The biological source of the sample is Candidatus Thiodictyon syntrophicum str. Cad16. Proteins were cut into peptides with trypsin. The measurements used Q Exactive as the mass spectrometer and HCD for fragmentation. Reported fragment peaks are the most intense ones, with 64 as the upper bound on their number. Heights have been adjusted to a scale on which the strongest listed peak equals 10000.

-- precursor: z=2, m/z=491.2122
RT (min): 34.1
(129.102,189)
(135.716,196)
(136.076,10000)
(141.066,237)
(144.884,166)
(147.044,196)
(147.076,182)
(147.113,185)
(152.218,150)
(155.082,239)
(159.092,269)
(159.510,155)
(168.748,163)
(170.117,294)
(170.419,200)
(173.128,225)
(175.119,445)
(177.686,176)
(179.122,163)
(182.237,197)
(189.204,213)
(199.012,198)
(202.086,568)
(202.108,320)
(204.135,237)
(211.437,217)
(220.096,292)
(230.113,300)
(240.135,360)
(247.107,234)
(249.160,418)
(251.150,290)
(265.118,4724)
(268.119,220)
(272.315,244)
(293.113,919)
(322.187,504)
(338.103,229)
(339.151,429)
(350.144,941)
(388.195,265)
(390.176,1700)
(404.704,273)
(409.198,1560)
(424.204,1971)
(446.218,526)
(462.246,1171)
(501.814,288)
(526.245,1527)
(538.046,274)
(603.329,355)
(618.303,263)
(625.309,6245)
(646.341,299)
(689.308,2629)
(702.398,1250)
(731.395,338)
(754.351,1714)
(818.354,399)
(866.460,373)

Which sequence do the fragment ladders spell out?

Neutral mass 980.410 Da (precursor m/z 491.2122, 2+).

y series | from C-terminus | start H2O + H+ (19.018):
y1 175.119: +156.101 = R
y2 322.187: +147.068 = F
y4 526.245: +204.058 = a mass that would fit C + T, or G + M(+15.99)
y5 689.308: +163.063 = Y
y6 818.354: +129.046 = E
Step from the final y ion to the whole peptide (MH+): 163.06 = Y

Partial sequence: YEY[204.058 Da]FR.

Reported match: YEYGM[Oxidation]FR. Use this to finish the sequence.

The gap of 204.058 is GM[Oxidation], calculated 204.057.
Peptide mass: 980.406 Da (calculated).

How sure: very strong, 99%
Peak labels: {"y1": 175.119, "y2": 322.187, "y4": 526.245, "y5": 689.308, "y6": 818.354, "b2": 293.113, "y4-CH4SO": 462.246, "y5-CH4SO": 625.309, "y6-CH4SO": 754.351, "a2": 265.118, "Imm-Y": 136.076}